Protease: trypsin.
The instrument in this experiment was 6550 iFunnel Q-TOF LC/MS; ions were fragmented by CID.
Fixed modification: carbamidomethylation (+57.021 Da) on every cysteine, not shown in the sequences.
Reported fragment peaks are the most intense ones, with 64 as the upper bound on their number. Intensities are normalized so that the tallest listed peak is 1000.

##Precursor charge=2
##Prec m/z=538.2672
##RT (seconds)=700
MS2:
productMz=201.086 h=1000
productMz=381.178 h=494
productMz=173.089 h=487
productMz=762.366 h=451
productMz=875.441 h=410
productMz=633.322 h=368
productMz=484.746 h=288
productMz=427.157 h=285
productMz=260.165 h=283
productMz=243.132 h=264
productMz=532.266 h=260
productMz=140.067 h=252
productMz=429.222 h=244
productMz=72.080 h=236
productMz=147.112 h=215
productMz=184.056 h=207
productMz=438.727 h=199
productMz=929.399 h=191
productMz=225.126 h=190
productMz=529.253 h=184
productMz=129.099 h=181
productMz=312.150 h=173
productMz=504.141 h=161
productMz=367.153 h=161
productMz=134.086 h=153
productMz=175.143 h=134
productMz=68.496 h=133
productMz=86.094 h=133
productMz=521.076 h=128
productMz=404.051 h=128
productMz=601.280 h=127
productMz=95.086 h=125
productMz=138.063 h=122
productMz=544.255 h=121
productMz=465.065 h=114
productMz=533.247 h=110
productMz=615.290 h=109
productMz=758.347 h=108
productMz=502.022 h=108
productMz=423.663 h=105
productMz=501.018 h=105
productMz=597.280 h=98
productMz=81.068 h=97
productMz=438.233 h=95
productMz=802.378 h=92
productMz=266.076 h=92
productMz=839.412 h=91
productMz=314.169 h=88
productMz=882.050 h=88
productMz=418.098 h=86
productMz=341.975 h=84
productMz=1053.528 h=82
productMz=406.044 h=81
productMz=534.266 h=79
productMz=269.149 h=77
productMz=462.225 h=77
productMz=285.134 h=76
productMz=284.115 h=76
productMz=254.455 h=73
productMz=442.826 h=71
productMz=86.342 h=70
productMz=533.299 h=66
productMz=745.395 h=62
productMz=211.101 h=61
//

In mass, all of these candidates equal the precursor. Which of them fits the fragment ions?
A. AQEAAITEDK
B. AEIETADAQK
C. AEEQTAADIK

Chosen: B (AEIETADAQK). Matched b and y ions stand at 2 for A, 10 for B and 4 for C.

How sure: confident, 99%
What each peak is: imm L/I (86.094), y(1) (147.112), a(2) (173.089), b(2) (201.086), b(3) (314.169), y(8)-H2O(2+) (429.222), y(8)(2+) (438.233), prec-H2O(2+) (529.253), y(5) (532.266), b(5) (544.255), b(6)-H2O (597.280), b(6) (615.290), y(6) (633.322), y(7) (762.366), y(8) (875.441), b(9) (929.399)